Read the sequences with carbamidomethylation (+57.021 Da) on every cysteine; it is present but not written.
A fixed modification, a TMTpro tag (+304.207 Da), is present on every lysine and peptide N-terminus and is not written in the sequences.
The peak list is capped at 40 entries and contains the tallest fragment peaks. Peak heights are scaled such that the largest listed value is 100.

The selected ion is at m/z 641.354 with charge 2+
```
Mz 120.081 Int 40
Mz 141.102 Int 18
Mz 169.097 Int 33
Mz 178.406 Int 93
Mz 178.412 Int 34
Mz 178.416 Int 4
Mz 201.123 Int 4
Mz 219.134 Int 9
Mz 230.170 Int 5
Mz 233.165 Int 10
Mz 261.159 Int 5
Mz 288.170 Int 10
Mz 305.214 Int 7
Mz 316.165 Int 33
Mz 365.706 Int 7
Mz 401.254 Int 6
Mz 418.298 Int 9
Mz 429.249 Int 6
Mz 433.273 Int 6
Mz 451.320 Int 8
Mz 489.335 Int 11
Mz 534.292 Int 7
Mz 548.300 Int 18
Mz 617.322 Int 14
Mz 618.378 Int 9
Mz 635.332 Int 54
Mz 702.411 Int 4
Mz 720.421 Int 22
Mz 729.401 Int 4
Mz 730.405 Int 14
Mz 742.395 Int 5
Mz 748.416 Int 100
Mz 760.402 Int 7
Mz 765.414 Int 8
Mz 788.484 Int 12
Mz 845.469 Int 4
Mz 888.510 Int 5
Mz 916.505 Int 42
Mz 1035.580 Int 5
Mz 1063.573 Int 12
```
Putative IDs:
  QDSIPAFLS | very strong
Mods: only the fixed ones
Chemical formula: C52[13C]7H93N11[15N]2O18
Backbone bonds with an ion: 7 of 8
Organism: Homo sapiens
Precursor neutral mass: 1280.693 Da
Order taken from the database: L8-S9
Peak labels: b4 at 748.42; b3 at 635.33; b6 at 916.51; imm. F at 120.08; int. PAF at 316.17; int. PA at 169.10; a4 at 720.42; b2 at 548.30; int. PA-CO at 141.10; b4-H2O at 730.41; b3-H2O at 617.32; b7 at 1063.57; int. FL-CO at 233.17; y2 at 219.13; tag ion at 305.21; y5 at 534.29; b1 at 433.27; int. IPAF at 429.25; a7 at 1035.58; int. FL at 261.16; a6 at 888.51; b5 at 845.47; y2-H2O at 201.12

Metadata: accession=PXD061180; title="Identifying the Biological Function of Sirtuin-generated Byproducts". Sample organism: Homo sapiens. Experimental condition: strain: HCT116; material: cell lysate; extract: soluble fraction after 48-58 °C heat gradient; multiplexed treatments: water control, O-acetyl-ADP-ribose, ADP-ribose, nicotinamide, NAD, AMP (1 mM each). Enzyme used for proteolysis: trypsin. MS instrument: Orbitrap Fusion Lumos | fragmentation: HCD.